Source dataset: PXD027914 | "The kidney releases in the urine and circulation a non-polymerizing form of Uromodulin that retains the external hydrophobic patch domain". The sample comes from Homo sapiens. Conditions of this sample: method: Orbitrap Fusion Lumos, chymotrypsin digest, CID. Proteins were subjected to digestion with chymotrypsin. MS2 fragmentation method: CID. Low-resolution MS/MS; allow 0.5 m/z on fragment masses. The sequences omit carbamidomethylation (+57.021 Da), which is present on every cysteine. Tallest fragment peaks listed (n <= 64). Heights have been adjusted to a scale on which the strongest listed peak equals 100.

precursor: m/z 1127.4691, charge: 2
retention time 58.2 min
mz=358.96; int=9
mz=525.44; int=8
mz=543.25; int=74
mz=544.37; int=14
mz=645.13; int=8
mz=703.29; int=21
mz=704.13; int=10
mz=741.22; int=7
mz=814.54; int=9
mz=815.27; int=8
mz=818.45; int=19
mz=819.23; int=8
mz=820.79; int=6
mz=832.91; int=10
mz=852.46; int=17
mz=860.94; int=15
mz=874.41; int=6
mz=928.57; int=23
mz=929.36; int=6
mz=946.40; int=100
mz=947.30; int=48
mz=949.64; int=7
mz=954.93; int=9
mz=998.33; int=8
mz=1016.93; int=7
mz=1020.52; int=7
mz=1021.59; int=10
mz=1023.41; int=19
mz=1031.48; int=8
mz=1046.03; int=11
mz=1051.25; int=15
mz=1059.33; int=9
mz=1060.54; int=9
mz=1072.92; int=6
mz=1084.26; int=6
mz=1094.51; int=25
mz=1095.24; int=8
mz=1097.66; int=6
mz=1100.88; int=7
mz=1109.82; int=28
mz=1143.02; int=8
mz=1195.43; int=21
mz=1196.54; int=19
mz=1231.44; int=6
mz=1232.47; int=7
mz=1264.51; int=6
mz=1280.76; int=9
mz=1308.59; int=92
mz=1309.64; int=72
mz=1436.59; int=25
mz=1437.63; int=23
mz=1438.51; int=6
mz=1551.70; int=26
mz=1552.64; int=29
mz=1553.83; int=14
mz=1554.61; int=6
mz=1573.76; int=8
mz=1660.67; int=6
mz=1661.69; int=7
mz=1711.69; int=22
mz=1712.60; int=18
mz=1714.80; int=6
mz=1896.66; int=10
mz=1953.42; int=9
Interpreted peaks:
y5	543.25
y5 isotope	544.37
y6	703.29
y6 isotope	704.13
y7	818.45
y8	946.40
y8 isotope	947.30
b9	1023.41
y9	1059.33
y19^2+	1084.26
b10	1094.51
b11	1195.43
b11 isotope	1196.54
y11	1231.44
b12	1308.59
b12 isotope	1309.64
b13	1436.59
b13 isotope	1437.63
b14	1551.70
b14 isotope	1552.64
y14	1573.76
y15	1660.67
y15 isotope	1661.69
b15	1711.69
b15 isotope	1712.60
Assignment: SQMSCSGREATLQDCPSGPW
Match confidence: 99%
Close rivals: nothing close
Share of listed intensity explained: 66%; Bonds covered: 10 of 19; Protein match: CD5 antigen-like (CD5L, O43866); Location: 204-223; Residues the ladder does not order: Q2-C5, G7-E9, P16-W20